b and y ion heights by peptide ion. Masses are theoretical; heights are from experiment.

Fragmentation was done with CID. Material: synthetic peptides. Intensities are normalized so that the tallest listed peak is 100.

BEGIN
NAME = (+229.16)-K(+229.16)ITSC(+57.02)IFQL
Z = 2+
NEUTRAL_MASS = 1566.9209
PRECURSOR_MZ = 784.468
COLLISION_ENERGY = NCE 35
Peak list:
260.160 , 1 "y2";
407.229 , 2 "y3";
444.800 , 1 "b4^2";
524.815 , 24 "b5^2";
581.357 , 45 "b6^2";
587.428 , 5 "b1";
654.891 , 50 "b7^2";
700.512 , 4 "b2";
718.920 , 100 "b8^2";
767.376 , 9 "y6";
801.560 , 3 "b3";
888.592 , 2 "b4";
1048.623 , 4 "b5";
1161.707 , 12 "b6";
1308.775 , 12 "b7"
END

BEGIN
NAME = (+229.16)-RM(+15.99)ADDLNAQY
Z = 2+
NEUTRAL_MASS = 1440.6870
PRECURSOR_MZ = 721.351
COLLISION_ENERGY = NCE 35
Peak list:
310.140 , 8 "y2";
386.271 , 42 "b1";
417.702 , 33 "b5^2";
531.266 , 33 "b7^2";
566.785 , 33 "b8^2";
608.304 , 50 "y5";
630.814 , 100 "b9^2";
834.398 , 67 "b5";
947.482 , 8 "b6";
1061.525 , 8 "b7";
1132.562 , 17 "b8"
END

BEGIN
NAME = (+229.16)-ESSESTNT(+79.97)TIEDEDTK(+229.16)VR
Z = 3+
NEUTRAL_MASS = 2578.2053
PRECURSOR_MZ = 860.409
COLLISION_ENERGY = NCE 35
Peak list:
274.187 , 2 "y2";
316.226 , 2 "y3^2";
359.213 , 12 "b1";
366.750 , 77 "y4^2";
424.264 , 12 "y5^2";
446.245 , 7 "b2";
488.785 , 75 "y6^2";
533.277 , 4 "b3";
546.298 , 27 "y7^2";
610.820 , 27 "y8^2";
631.445 , 9 "y3";
662.319 , 23 "b4";
667.362 , 22 "y9^2";
717.885 , 100 "y10^2";
732.493 , 13 "y4";
749.352 , 10 "b5";
808.393 , 18 "y11^2";
847.520 , 3 "y5";
850.399 , 26 "b6";
915.938 , 5 "y13^2";
959.454 , 15 "y14^2";
964.442 , 17 "b7";
976.562 , 11 "y6";
1023.975 , 3 "y15^2";
1067.491 , 4 "y16^2";
1091.589 , 9 "y7";
1111.007 , 12 "y17^2";
1145.456 , 8 "b8";
1153.520 , 25 "b16^2";
1203.054 , 14 "b17^2";
1220.632 , 13 "y8";
1246.504 , 4 "b9";
1333.716 , 3 "y9";
1359.588 , 3 "b10";
1488.630 , 3 "b11";
1603.657 , 7 "b12";
1732.700 , 3 "b13";
1830.868 , 2 "y13";
1847.727 , 4 "b14"
END

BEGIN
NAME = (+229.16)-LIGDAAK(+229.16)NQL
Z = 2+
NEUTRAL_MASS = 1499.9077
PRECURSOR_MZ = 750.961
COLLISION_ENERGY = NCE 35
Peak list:
343.254 , 29 "b1";
456.338 , 18 "b2";
513.360 , 5 "b3";
564.363 , 16 "b7^2";
579.838 , 1 "y9^2";
621.385 , 20 "b8^2";
628.387 , 100 "b4";
685.414 , 60 "b9^2";
699.424 , 8 "b5";
731.461 , 12 "y4";
770.461 , 8 "b6";
802.498 , 10 "y5";
873.536 , 91 "y6";
988.562 , 8 "y7";
1045.584 , 42 "y8";
1127.719 , 4 "b7";
1158.668 , 38 "y9";
1241.762 , 2 "b8"
END

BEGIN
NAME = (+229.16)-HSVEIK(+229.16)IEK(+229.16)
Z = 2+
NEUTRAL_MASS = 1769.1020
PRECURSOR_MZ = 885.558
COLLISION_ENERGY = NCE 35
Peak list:
367.229 , 33 "b1";
376.276 , 100 "y1";
454.261 , 25 "b2";
488.334 , 4 "y4^2";
505.318 , 35 "y2";
544.876 , 11 "y5^2";
553.330 , 26 "b3";
576.861 , 16 "b6^2";
609.397 , 9 "y6^2";
618.402 , 45 "y3";
633.403 , 18 "b7^2";
658.931 , 10 "y7^2";
682.372 , 76 "b4";
697.924 , 76 "b8^2";
702.447 , 69 "y8^2";
795.456 , 40 "b5";
975.660 , 72 "y4";
1088.744 , 69 "y5";
1152.714 , 43 "b6";
1217.787 , 71 "y6";
1265.798 , 35 "b7";
1316.855 , 36 "y7";
1394.841 , 85 "b8";
1403.887 , 74 "y8"
END

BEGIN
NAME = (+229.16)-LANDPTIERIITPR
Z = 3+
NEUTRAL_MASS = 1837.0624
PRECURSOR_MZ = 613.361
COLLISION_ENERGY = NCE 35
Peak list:
378.248 , 4 "y6^2";
486.303 , 1 "y4";
499.311 , 1 "y8^2";
528.334 , 3 "b3";
549.835 , 1 "y9^2";
598.362 , 81 "y10^2";
599.388 , 100 "y5";
643.361 , 62 "b4";
676.890 , 1 "b10^2";
748.415 , 2 "y13^2";
755.489 , 2 "y6";
783.956 , 4 "b12^2";
832.483 , 6 "b13^2";
841.462 , 12 "b6"
END

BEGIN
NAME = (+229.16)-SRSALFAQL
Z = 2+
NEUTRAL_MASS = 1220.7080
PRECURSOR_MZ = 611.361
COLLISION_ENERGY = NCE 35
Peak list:
260.160 , 2 "y2";
331.198 , 1 "y3";
372.732 , 3 "b5^2";
446.266 , 11 "b6^2";
473.303 , 4 "b2";
481.785 , 10 "b7^2";
545.814 , 100 "b8^2";
591.350 , 1 "y5";
631.372 , 1 "b4";
744.457 , 4 "b5";
891.525 , 8 "b6";
962.562 , 14 "b7";
1090.621 , 1 "b8"
END

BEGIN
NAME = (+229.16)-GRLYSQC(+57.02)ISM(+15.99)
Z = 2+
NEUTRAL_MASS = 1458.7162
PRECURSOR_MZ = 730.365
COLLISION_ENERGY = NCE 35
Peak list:
253.085 , 8 "y2";
366.169 , 1 "y3";
403.740 , 1 "b5^2";
443.293 , 4 "b2";
467.769 , 3 "b6^2";
526.200 , 4 "y4";
547.784 , 39 "b7^2";
556.377 , 3 "b3";
604.326 , 67 "b8^2";
647.842 , 100 "b9^2";
654.259 , 4 "y5";
719.440 , 6 "b4";
741.291 , 1 "y6";
806.472 , 3 "b5";
904.354 , 2 "y7";
934.531 , 9 "b6";
1017.438 , 1 "y8";
1094.561 , 4 "b7";
1207.646 , 18 "b8";
1294.677 , 6 "b9"
END

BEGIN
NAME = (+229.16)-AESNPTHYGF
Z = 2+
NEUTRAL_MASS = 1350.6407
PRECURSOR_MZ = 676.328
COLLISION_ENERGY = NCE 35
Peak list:
223.108 , 1 "y2";
301.207 , 10 "b1";
386.171 , 6 "y3";
430.250 , 7 "b2";
461.706 , 17 "y8^2";
483.746 , 100 "b7^2";
517.282 , 3 "b3";
523.230 , 19 "y4";
565.277 , 96 "b8^2";
593.788 , 78 "b9^2";
624.278 , 2 "y5";
631.325 , 40 "b4";
721.330 , 14 "y6";
728.378 , 4 "b5";
829.425 , 71 "b6";
922.405 , 5 "y8";
966.484 , 23 "b7"
END

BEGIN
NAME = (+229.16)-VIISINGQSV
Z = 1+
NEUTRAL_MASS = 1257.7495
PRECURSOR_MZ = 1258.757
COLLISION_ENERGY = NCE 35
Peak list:
442.323 , 29 "b2";
555.407 , 50 "b3";
617.325 , 1 "y6";
642.439 , 44 "b4";
704.357 , 2 "y7";
755.523 , 33 "b5";
817.441 , 2 "y8";
869.566 , 55 "b6";
926.587 , 28 "b7";
930.525 , 8 "y9";
1054.646 , 100 "b8";
1141.678 , 76 "b9"
END

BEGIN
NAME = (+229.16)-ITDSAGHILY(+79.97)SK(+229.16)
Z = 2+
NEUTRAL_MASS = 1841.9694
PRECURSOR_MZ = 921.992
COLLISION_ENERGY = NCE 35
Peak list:
343.254 , 14 "b1";
376.276 , 16 "y1";
444.302 , 7 "b2";
456.243 , 1 "b7^2";
463.308 , 16 "y2";
512.785 , 1 "b8^2";
535.286 , 2 "y6^2";
559.329 , 100 "b3";
569.327 , 2 "b9^2";
642.831 , 2 "y9^2";
646.361 , 15 "b4";
690.842 , 5 "b10^2";
700.345 , 3 "y10^2";
706.337 , 27 "y3";
717.398 , 24 "b5";
734.358 , 3 "b11^2";
750.868 , 9 "y11^2";
774.419 , 16 "b6";
819.422 , 44 "y4";
911.478 , 12 "b7";
932.506 , 16 "y5";
1024.562 , 29 "b8";
1069.564 , 18 "y6";
1126.586 , 31 "y7";
1137.646 , 20 "b9";
1197.623 , 12 "y8";
1284.655 , 88 "y9";
1380.676 , 10 "b10";
1399.682 , 5 "y10";
1467.708 , 6 "b11";
1500.730 , 10 "y11"
END

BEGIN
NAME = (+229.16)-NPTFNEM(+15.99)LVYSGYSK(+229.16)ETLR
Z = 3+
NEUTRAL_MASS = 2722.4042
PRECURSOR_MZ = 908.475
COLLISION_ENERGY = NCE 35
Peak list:
344.213 , 67 "b1";
1182.668 , 33 "y8";
1190.606 , 100 "y18^2";
1269.700 , 33 "y9"
END

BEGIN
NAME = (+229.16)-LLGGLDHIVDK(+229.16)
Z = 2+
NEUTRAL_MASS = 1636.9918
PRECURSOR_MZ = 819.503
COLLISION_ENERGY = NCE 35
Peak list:
343.254 , 13 "b1";
376.276 , 57 "y1";
456.338 , 14 "b2";
468.279 , 2 "b7^2";
491.303 , 12 "y2";
513.360 , 6 "b3";
524.821 , 3 "b8^2";
534.816 , 1 "y7^2";
570.381 , 7 "b4";
574.355 , 2 "b9^2";
590.371 , 23 "y3";
591.838 , 5 "y9^2";
631.869 , 2 "b10^2";
648.380 , 8 "y10^2";
683.465 , 11 "b5";
703.455 , 17 "y4";
798.492 , 100 "b6";
840.514 , 64 "y5";
935.551 , 21 "b7";
955.541 , 12 "y6";
1048.635 , 17 "b8";
1068.625 , 4 "y7";
1125.646 , 6 "y8";
1147.704 , 9 "b9";
1182.668 , 17 "y9";
1262.731 , 47 "b10";
1295.752 , 12 "y10"
END

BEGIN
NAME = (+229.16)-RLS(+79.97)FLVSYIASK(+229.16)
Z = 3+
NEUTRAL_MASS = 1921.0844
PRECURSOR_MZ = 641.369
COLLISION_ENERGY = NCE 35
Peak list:
324.218 , 1 "y4^2";
333.681 , 2 "b3^2";
376.276 , 33 "y1";
386.271 , 2 "b1";
405.750 , 1 "y5^2";
407.215 , 2 "b4^2";
463.308 , 77 "y2";
499.355 , 40 "b2";
513.291 , 99 "b6^2";
534.345 , 84 "y3";
555.342 , 3 "y8^2";
556.807 , 10 "b7^2";
647.429 , 32 "y4";
666.354 , 1 "b3";
694.881 , 100 "b9^2";
730.399 , 76 "b10^2";
768.917 , 2 "y11^2";
773.915 , 4 "b11^2";
810.492 , 19 "y5";
813.422 , 3 "b4";
897.524 , 38 "y6";
926.506 , 2 "b5";
996.593 , 11 "y7";
1025.575 , 2 "b6";
1109.677 , 2 "y8"
END